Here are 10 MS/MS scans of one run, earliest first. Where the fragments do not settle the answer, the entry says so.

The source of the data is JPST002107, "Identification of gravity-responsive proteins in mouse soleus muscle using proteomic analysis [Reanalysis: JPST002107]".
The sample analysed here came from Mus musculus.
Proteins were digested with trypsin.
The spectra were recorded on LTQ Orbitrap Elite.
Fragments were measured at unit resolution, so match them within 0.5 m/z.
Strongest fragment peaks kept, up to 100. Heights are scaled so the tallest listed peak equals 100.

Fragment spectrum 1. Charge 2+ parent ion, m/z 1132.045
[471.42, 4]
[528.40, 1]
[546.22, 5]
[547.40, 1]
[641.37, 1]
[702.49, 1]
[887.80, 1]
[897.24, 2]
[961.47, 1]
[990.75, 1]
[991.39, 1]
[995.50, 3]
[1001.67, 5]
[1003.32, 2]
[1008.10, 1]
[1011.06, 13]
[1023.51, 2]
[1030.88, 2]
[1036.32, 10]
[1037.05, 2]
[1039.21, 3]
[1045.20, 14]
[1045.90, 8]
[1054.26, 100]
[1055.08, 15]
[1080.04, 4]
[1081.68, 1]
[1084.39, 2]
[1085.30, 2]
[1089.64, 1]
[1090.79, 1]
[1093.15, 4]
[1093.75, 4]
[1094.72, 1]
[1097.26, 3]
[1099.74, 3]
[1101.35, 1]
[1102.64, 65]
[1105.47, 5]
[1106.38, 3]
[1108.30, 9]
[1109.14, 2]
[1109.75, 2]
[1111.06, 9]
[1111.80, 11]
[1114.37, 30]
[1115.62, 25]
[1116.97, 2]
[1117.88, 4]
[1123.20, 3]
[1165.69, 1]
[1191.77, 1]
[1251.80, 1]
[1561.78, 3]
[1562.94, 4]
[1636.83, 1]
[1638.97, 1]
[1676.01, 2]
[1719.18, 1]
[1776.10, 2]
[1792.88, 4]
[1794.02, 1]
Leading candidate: GARGEP[+15.9949]GPSGLP[+15.9949]GPP[+15.9949]GERGGP[+15.9949]GSR
ID confidence: outside chance
Fragment assignments:
| m/z | ion |
|---|---|
| 546.22 | y_6 |
| 547.40 | y_6 iso1 |
| 897.24 | y_19++ |
| 995.50 | b_11 |
| 1036.32 | b_23-H2O++ or b_23-NH3++ |
| 1045.20 | b_23++ |
| 1108.30 | b_12 |
| 1109.14 | b_12 iso1 |
| 1123.20 | prec-H2O++ |
| 1561.78 | b_17 |
| 1792.88 | y_19 |
| 1794.02 | y_19 iso1 |

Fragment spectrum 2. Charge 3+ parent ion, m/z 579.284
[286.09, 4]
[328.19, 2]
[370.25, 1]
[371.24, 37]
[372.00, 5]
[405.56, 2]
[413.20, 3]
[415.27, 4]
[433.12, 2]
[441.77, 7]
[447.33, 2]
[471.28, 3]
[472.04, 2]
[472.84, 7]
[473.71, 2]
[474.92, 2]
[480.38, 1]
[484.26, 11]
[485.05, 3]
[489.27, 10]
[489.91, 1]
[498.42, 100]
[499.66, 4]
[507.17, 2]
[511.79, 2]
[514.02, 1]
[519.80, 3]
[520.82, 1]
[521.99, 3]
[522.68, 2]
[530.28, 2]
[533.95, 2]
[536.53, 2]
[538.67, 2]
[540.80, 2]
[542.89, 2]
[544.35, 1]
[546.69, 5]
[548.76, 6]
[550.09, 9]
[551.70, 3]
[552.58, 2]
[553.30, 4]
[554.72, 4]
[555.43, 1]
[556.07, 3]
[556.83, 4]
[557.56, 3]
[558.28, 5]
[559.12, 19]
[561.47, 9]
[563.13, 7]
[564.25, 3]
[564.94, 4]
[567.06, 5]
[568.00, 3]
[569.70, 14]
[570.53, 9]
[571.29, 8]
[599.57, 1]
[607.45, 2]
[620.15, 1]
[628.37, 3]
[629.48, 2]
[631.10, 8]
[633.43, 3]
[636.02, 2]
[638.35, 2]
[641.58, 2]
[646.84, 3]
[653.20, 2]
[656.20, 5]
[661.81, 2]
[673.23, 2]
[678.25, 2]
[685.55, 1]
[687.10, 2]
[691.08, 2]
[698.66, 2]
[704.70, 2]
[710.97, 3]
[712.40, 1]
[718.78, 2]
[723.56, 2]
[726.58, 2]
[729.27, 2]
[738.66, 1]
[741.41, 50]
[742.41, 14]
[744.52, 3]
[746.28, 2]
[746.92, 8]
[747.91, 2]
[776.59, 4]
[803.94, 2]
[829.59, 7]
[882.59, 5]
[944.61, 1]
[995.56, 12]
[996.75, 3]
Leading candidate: GARGEP[+15.9949]GPSGLP[+15.9949]GPP[+15.9949]GER
ID confidence: favoured
Fragment assignments:
| m/z | ion |
|---|---|
| 371.24 | y_7++ |
| 471.28 | b_5 |
| 489.27 | b_11-H2O++ |
| 498.42 | b_11++ |
| 628.37 | y_6 |
| 633.43 | y_13++ |
| 741.41 | y_7 |
| 742.41 | y_7 iso1 |
| 882.59 | b_10 |
| 995.56 | b_11 |
| 996.75 | b_11 iso1 |

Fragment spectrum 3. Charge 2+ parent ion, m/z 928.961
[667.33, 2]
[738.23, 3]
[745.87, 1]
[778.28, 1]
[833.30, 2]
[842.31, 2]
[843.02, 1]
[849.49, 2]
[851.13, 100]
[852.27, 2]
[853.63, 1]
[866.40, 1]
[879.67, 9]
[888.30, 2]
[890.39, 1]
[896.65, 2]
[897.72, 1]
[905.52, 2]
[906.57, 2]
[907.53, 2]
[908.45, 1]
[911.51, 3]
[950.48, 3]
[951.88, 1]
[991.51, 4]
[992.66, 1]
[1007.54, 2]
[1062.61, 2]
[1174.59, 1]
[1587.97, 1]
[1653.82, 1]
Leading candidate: VGPP[+15.9949]GP[+15.9949]SGNAGPP[+15.9949]GPP[+15.9949]GPVGK
ID confidence: outside chance
Could also be: VGP[+15.9949]P[+15.9949]GPSGNAGPP[+15.9949]GPP[+15.9949]GPVGK [outside chance]; VGPP[+15.9949]GPSGNAGPP[+15.9949]GPP[+15.9949]GP[+15.9949]VGK [outside chance]; VGPP[+15.9949]GPSGNAGPP[+15.9949]GP[+15.9949]P[+15.9949]GPVGK [outside chance]
Fragment assignments, assuming the first:
| m/z | ion |
|---|---|
| 667.33 | y_7 |
| 851.13 | y_19++ |
| 879.67 | y_20++ |
| 905.52 | b_11-H2O |
| 991.51 | y_11 |
| 992.66 | y_11 iso1 |
| 1653.82 | b_19 |

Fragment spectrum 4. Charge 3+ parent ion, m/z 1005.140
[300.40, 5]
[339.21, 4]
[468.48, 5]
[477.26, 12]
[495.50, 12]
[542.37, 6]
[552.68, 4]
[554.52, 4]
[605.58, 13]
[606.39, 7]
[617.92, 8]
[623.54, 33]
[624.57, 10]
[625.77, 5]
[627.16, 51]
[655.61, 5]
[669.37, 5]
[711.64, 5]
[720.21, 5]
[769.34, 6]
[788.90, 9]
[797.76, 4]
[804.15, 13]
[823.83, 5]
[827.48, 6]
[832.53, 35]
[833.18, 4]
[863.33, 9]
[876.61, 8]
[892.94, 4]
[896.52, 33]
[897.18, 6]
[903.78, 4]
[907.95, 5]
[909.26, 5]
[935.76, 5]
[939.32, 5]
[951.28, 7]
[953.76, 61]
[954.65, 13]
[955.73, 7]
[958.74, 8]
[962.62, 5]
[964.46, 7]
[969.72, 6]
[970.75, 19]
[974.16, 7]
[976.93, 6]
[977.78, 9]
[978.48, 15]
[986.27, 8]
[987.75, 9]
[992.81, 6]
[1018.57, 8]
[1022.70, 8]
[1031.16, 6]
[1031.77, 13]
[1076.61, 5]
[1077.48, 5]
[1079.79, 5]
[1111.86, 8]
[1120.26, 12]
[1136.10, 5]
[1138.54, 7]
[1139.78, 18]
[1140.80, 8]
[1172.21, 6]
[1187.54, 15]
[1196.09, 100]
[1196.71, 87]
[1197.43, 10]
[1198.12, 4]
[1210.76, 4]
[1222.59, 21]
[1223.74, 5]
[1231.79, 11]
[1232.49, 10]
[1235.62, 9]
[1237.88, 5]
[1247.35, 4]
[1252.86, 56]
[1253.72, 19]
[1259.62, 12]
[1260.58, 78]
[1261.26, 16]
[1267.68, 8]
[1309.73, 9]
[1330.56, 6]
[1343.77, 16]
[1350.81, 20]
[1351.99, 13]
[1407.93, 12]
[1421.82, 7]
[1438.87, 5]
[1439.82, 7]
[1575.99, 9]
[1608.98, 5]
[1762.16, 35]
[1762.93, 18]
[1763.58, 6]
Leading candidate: unknown

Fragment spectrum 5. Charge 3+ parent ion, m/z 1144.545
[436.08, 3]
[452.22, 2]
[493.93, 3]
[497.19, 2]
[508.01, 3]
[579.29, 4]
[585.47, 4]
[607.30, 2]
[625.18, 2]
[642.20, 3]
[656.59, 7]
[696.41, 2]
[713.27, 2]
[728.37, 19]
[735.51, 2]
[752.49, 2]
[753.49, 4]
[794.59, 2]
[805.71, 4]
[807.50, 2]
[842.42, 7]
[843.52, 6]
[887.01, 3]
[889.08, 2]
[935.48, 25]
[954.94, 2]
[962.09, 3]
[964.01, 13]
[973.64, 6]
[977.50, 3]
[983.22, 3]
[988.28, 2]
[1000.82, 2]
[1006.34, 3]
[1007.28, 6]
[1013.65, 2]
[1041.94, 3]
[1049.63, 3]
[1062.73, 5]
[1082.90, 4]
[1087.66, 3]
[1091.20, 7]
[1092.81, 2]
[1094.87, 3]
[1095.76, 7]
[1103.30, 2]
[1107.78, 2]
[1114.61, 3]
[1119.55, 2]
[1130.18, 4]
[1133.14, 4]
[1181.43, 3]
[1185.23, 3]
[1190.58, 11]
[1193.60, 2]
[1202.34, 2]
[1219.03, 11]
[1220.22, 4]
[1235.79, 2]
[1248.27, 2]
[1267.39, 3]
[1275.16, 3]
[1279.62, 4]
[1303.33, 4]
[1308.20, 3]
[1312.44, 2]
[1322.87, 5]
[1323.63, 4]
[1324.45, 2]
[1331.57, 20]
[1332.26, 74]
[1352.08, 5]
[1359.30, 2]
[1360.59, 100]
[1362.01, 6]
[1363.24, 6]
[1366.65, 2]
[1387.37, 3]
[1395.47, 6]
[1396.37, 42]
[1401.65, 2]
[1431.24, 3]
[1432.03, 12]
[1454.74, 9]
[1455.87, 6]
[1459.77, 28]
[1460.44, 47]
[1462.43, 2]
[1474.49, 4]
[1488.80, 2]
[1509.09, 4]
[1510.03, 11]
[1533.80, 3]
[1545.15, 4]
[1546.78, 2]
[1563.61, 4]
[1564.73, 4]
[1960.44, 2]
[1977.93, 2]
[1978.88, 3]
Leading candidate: no peptide assigned

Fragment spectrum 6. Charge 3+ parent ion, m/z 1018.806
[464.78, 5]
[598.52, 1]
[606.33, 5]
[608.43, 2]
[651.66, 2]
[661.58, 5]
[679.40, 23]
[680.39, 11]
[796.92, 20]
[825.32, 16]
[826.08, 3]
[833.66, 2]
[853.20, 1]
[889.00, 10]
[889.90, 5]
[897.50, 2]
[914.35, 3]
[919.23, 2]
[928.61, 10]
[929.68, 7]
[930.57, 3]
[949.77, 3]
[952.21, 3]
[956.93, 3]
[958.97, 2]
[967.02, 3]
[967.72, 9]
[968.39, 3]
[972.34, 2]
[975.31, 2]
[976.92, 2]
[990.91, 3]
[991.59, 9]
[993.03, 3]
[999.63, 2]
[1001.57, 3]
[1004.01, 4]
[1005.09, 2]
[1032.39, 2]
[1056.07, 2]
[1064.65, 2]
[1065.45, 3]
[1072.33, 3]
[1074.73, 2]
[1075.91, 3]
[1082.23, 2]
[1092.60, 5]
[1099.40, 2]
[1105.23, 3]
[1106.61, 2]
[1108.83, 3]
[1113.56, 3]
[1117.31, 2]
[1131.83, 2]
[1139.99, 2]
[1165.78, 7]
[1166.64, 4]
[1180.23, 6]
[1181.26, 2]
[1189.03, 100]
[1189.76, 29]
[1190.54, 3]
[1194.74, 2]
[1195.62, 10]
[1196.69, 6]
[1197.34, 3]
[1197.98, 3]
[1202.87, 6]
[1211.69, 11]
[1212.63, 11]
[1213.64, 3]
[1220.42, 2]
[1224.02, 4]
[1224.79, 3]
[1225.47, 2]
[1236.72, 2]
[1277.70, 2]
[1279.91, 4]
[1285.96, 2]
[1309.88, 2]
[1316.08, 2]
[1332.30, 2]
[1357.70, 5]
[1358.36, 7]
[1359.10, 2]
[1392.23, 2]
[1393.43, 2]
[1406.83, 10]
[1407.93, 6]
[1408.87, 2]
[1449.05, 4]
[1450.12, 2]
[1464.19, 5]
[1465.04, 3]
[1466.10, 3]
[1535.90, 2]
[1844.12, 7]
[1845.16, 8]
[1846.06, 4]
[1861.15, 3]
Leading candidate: GLP[+15.9949]GPP[+15.9949]GAPGP[+15.9949]QGFQGPPGEPGEP[+15.9949]GGSGPMGPR
ID confidence: outside chance
Fragment assignments:
| m/z | ion |
|---|---|
| 608.43 | b_7 |
| 679.40 | b_8 |
| 680.39 | b_8 iso1 |
| 825.32 | y_18++ |
| 889.00 | y_19++ |
| 928.61 | y_10 |
| 929.68 | y_10 iso1 |
| 1074.73 | b_12 |
| 1189.03 | y_25++ |
| 1211.69 | y_13 |
| 1357.70 | y_29++ |
| 1392.23 | b_31++ |
| 1406.83 | b_15 |
| 1407.93 | b_15 iso1 |
| 1844.12 | b_20 |
| 1845.16 | b_20 iso1 |

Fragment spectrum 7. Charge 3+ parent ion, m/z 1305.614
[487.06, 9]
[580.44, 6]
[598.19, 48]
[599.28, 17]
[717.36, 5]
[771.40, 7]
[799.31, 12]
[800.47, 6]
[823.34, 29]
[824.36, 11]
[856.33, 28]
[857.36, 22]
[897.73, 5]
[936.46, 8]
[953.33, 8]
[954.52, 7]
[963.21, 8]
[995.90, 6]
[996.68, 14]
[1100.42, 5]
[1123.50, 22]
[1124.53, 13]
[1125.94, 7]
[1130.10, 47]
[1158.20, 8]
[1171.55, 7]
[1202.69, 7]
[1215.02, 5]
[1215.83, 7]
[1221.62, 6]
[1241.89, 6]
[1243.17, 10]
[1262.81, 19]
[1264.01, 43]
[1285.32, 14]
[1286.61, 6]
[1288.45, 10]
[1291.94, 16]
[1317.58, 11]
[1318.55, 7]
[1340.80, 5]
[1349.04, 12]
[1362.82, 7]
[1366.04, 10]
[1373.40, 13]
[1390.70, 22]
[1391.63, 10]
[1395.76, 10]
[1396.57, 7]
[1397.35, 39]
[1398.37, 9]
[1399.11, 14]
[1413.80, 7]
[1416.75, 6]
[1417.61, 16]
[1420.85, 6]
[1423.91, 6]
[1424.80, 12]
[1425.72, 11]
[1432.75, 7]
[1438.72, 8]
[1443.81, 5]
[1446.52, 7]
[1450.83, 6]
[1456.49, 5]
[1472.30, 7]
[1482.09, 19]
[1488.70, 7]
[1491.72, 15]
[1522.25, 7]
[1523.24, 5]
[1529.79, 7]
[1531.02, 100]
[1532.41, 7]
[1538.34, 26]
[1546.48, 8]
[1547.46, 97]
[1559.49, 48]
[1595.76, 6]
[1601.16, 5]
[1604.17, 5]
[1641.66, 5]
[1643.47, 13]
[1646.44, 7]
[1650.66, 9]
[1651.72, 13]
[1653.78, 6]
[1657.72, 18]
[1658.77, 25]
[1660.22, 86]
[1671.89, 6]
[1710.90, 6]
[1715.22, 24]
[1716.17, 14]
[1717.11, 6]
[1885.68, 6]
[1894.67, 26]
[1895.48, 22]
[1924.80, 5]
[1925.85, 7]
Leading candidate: GRTGDSGPAGPP[+15.9949]GPP[+15.9949]GPP[+15.9949]GP[+15.9949]PGPPSGGYDFSFLPQPPQEK
ID confidence: outside chance
Could also be: GRTGDSGPAGPP[+15.9949]GP[+15.9949]PGPP[+15.9949]GPP[+15.9949]GPPSGGYDFSFLPQPPQEK [outside chance]
Fragment assignments, assuming the first:
| m/z | ion |
|---|---|
| 487.06 | b_5 |
| 598.19 | y_5 |
| 599.28 | y_5 iso1 |
| 799.31 | b_9 |
| 800.47 | b_9 iso1 |
| 823.34 | y_7 |
| 824.36 | y_7 iso1 |
| 856.33 | b_10 |
| 936.46 | y_8 |
| 953.33 | b_11 |
| 995.90 | y_18++ |
| 1123.50 | b_13 |
| 1124.53 | b_13 iso1 |
| 1158.20 | y_22++ |
| 1291.94 | y_25++ |
| 1317.58 | y_11 |
| 1318.55 | y_11 iso1 |
| 1373.40 | b_30++ |
| 1390.70 | b_16 |
| 1391.63 | b_16 iso1 |
| 1432.75 | y_12 |
| 1482.09 | y_29++ or b_32-NH3++ |
| 1546.48 | b_33++ |
| 1595.76 | y_13 |
| 1650.66 | b_35-NH3++ or b_35-H2O++ |
| 1657.72 | b_19 |
| 1715.22 | y_35++ |
| 1924.80 | b_22 |
| 1925.85 | b_22 iso1 |

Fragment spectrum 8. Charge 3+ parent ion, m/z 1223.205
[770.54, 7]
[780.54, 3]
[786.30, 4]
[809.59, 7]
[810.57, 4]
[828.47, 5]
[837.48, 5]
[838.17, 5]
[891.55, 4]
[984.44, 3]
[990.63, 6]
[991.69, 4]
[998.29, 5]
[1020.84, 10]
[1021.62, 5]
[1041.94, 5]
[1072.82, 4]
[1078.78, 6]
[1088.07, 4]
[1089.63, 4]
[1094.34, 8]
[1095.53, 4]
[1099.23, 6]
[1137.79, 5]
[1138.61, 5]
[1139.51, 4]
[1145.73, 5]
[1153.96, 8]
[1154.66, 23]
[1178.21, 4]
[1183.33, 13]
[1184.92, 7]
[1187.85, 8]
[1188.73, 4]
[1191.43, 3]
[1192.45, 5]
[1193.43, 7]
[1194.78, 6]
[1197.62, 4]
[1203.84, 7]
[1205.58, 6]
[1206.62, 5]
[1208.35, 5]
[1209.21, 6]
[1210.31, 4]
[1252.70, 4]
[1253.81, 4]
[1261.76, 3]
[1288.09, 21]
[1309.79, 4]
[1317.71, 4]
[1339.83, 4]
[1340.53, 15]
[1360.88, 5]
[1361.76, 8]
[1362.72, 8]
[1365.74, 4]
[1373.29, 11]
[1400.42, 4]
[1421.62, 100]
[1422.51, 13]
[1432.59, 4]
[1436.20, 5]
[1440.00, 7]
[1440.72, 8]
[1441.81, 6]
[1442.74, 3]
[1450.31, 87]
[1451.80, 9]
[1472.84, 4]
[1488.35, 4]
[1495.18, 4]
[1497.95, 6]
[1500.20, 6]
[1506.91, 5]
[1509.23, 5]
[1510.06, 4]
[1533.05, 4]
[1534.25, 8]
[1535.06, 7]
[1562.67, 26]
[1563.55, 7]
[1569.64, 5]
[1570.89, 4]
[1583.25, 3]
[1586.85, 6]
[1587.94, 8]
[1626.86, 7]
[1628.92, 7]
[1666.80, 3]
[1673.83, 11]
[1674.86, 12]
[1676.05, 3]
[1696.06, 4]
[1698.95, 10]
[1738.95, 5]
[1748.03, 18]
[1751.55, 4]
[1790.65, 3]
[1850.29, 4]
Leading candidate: GSQGSQGPAGPP[+15.9949]GPP[+15.9949]GPP[+15.9949]GPP[+15.9949]GVSGGGYDFGFEGDFYR
ID confidence: outside chance
Fragment assignments:
| m/z | ion |
|---|---|
| 770.54 | b_9 |
| 990.63 | y_8 |
| 991.69 | y_8 iso1 |
| 1020.84 | y_19++ |
| 1153.96 | y_22++ |
| 1252.70 | y_10 |
| 1361.76 | b_16 |
| 1362.72 | b_16 iso1 |
| 1421.62 | y_28++ |
| 1472.84 | y_12 |
| 1562.67 | y_32++ |
| 1586.85 | y_14 |
| 1628.92 | b_19 |
| 1673.83 | y_15 |
| 1674.86 | y_15 iso1 |

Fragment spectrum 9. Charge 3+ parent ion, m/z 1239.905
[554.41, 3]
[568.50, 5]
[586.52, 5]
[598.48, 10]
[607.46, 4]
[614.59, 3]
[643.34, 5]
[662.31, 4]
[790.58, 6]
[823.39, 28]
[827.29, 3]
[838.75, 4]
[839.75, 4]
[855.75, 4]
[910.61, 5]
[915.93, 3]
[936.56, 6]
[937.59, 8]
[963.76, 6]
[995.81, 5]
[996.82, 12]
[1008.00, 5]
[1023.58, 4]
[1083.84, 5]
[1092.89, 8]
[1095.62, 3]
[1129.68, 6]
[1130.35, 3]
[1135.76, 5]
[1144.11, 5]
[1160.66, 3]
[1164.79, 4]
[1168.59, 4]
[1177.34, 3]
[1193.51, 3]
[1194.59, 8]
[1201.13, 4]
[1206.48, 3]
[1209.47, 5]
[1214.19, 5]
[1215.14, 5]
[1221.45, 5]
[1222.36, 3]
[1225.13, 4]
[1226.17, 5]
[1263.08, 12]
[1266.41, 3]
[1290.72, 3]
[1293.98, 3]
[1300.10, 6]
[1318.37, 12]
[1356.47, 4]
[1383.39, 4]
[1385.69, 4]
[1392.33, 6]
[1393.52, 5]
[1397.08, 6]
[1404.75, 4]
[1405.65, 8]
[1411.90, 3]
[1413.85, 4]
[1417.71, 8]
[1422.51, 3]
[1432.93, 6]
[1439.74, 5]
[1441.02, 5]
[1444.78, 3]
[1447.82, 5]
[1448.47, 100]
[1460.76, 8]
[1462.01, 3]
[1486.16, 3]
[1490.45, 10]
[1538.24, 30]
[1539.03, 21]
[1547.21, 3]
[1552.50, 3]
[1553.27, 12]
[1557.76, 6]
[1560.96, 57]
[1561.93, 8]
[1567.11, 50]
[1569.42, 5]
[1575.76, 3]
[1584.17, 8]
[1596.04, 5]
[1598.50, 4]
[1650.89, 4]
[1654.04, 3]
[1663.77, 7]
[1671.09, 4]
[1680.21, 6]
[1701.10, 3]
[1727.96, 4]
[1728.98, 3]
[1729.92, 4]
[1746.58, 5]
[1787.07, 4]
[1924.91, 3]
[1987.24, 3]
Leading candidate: no reliable match

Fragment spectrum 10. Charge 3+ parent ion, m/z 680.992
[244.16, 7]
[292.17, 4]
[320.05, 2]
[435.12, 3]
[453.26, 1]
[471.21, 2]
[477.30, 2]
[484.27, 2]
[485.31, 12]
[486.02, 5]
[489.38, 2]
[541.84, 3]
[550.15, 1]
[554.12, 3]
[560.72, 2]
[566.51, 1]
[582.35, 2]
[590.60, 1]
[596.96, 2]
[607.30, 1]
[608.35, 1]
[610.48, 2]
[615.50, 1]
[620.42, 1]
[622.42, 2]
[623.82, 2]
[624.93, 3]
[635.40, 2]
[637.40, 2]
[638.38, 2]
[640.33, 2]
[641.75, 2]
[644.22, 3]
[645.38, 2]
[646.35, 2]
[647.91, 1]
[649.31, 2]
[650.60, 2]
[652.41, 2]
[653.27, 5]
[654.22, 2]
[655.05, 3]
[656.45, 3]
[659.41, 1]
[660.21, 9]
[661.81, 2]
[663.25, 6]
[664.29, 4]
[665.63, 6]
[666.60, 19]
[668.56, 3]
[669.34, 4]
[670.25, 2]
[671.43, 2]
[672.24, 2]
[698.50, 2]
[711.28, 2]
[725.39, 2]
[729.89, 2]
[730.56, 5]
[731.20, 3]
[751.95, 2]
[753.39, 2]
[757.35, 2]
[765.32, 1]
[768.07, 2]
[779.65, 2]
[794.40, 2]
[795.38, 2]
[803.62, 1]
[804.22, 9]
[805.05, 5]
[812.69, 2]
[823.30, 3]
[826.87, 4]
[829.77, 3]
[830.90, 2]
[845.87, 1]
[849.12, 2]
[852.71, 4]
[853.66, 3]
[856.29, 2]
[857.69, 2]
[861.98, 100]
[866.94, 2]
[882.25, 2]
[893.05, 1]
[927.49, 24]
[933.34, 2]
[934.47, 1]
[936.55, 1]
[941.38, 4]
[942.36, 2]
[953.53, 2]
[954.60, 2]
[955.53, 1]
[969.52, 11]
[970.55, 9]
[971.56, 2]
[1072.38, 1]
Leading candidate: [+57.0215]-MMDFETFLPM[+15.9949]LQHISK
ID confidence: outside chance
Could also be: MM[+57.0215]DFETFLPM[+15.9949]LQHISK [outside chance]; MM[+57.0215]DFETFLP[+15.9949]MLQHISK [outside chance]
Fragment assignments, assuming the first:
| m/z | ion |
|---|---|
| 292.17 | a_2 |
| 435.12 | b_3 |
| 485.31 | y_8++ |
| 541.84 | y_9++ |
| 730.56 | y_12++ |
| 804.22 | y_13++ |
| 941.38 | b_7-H2O |
| 942.36 | b_7-H2O iso1 |
| 969.52 | y_8 |
| 970.55 | y_8 iso1 |